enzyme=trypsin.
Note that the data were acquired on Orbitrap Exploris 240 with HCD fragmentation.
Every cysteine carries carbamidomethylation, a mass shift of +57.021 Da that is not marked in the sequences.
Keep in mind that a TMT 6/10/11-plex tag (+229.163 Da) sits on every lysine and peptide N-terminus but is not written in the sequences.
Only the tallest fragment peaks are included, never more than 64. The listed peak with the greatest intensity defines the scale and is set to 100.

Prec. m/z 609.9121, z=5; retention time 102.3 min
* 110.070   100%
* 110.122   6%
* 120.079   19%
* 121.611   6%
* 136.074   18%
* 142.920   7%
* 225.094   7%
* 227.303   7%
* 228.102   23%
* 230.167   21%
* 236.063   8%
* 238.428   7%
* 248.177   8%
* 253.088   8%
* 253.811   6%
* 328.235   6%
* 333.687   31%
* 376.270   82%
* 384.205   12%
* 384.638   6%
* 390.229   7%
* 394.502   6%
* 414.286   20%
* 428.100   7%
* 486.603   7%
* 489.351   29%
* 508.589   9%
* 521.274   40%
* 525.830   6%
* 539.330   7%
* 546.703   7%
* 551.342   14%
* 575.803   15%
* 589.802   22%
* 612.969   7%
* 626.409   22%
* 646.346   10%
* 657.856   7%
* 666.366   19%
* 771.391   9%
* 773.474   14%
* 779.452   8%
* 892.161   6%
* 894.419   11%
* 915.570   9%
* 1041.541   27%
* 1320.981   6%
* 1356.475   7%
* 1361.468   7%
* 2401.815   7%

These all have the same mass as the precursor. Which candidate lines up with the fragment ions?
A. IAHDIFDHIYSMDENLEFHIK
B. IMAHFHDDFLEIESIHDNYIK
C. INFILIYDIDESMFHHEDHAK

It is A, IAHDIFDHIYSMDENLEFHIK. Counting the matched b and y ions gives 16 for A, 2 for B and 1 for C.

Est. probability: 90%
Labelled peaks: 110.070 = imm H | 120.079 = imm F | 136.074 = imm Y | 225.094 = int HD-CO | 230.167 = intact tag | 253.088 = int HD | 333.687 = b4++ | 376.270 = y1 | 390.229 = b5++ | 414.286 = b2 | 489.351 = y2 | 521.274 = b7++ | 551.342 = b3 | 589.802 = b8++ | 626.409 = y3 | 646.346 = b9++ | 666.366 = b4 | 771.391 = b11++ | 773.474 = y4 | 779.452 = b5 | 894.419 = b13++ | 1041.541 = b7